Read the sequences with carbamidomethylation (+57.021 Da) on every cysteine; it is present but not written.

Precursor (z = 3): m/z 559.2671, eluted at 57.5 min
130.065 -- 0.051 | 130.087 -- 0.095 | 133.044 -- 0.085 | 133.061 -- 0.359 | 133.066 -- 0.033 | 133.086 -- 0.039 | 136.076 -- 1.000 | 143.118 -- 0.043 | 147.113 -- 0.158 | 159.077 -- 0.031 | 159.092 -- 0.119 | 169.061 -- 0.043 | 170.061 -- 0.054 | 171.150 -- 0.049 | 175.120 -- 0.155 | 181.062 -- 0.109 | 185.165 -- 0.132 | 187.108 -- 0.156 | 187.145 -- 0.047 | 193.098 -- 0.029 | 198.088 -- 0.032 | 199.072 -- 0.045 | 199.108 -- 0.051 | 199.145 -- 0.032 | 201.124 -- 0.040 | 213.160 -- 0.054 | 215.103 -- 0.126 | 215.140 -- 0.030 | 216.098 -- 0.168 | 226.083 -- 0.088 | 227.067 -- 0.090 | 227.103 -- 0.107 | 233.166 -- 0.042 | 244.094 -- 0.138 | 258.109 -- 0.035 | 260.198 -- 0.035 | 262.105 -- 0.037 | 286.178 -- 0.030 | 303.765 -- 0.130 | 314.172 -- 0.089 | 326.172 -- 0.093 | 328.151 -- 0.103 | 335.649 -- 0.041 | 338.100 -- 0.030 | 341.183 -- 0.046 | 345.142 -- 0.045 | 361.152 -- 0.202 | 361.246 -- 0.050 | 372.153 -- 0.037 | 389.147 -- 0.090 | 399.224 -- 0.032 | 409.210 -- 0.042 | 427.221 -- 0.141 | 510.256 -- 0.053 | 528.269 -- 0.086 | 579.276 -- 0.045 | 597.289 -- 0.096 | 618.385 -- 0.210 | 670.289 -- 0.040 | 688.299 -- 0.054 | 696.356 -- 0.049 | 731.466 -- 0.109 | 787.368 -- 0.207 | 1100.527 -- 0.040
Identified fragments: 133.061 -> y1 +N | 262.105 -> y2 +E | 199.108 -> b2 +TP | 328.151 -> b3 +E | 427.221 -> b4 +V | 528.269 -> b5 +T | 688.299 -> b6 +C | 787.368 -> b7 +V | 1100.527 -> b10 +VVD | 244.094 -> y2-H2O | 372.153 -> y3-H2O | 409.210 -> b4-H2O | 510.256 -> b5-H2O | 670.289 -> b6-H2O | 399.224 -> a4 | 314.172 -> int(VVD) | 326.172 -> int(PEV) | 345.142 -> int(SQE) | 133.044 -> imm C(cam)
Matches:
1. TPEVTCVVVDVSQEN (prob. 99%)
Mods: only the fixed ones; Elemental formula: C69H114N18O28S; Calculated mass: 1674.7771 Da; Explained intensity: 28%; Backbone bonds with an ion: 9 of 14; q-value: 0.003; Measured neutral mass: 1674.779 Da; Peptide ends: one end was not made by the enzyme; Stretches of unproven order: T1-P2, V8-D10, V11-Q13

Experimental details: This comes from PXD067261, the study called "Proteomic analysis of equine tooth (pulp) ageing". The biological source of the sample is Equus caballus. Label-free proteomics of horse cheek tooth dental pulp to characterise protein changes with ageing and dental disease. Teeth came from mature adult, old healthy and diseased (apical infection) horses, with old healthy teeth as age-matched controls for disease. Conditions of this sample: material: dental pulp of cheek tooth; extract: guanidine hydrochloride extract. Digestion was done with trypsin. The experiment used Q Exactive HF as its mass spectrometer.